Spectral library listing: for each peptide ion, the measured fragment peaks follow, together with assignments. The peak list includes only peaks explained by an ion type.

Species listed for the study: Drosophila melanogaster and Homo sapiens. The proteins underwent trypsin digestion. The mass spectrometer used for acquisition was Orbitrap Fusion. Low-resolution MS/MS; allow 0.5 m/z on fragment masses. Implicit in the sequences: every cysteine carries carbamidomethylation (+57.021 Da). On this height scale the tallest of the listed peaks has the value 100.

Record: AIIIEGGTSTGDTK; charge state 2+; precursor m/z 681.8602
129.02;84 = y1-H2O+
147.08;36 = y1+
157.02;60 = a2+
185.02;100 = b2+
248.06;36 = y2+
298.06;74 = b3+
672.45;40 = precursor-H2O++
766.27;22 = y8+
823.20;87 = y9+
824.20;35 = y9+ isotope
952.23;99 = y10+
953.18;44 = y10+ isotope
1065.34;61 = y11+
1066.33;27 = y11+ isotope
Match confidence: near certain